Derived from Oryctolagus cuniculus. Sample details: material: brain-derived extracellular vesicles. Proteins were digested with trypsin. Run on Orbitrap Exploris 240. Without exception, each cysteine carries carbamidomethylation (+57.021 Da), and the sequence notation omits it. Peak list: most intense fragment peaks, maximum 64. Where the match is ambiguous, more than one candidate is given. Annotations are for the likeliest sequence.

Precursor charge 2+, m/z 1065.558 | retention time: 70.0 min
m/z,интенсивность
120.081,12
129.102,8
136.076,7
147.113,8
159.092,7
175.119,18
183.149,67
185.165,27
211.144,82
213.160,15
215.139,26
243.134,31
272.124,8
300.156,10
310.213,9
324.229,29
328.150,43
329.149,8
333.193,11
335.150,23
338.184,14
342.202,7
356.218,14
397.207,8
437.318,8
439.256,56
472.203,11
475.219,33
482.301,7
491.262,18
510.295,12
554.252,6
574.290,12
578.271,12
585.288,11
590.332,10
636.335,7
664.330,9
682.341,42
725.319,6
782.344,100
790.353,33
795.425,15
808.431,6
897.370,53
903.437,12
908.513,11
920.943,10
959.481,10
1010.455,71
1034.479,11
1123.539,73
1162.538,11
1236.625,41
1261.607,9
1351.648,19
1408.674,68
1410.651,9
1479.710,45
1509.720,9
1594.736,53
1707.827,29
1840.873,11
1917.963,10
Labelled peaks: 175.119 (y1), 338.184 (y2), 554.252 (y4), 725.319 (y6), 782.344 (y7), 897.370 (y8), 1010.455 (y9), 1123.539 (y10), 1236.625 (y11), 1351.648 (y12), 1408.674 (y13), 1479.710 (y14), 1594.736 (y15), 1707.827 (y16), 1917.963 (y18), 959.481 (y18^2), 213.160 (b2), 310.213 (b3), 185.165 (a2), 183.149 (PL-28 internal), 211.144 (PL internal), 300.156 (LDA internal), 324.229 (PLL internal), 342.202 (LLD internal), 439.256 (PLLD internal), 510.295 (PLLDA internal), 136.076 (imm. Y)
Top candidate: LVPLLDAGDIIIDGGNSEYR
Assignment confidence: 99%
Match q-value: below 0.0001
Taxon: Oryctolagus cuniculus
Precursor neutral mass: 2129.101 Da
Order taken from the database: L1-V2, G15-N16, S17-E18
Another precursor seems to contribute: EILVGDVGQTVEDPYATFVQMLPDKDCR (3+), giving 243.134 (b2), 335.150 (y2), 356.218 (b3), 578.271 (y4), 790.353 (y6), 903.437 (y7), 1034.479 (y8), 1162.538 (y9), 1261.607 (y10), 1509.720 (y12), 1840.873 (y15)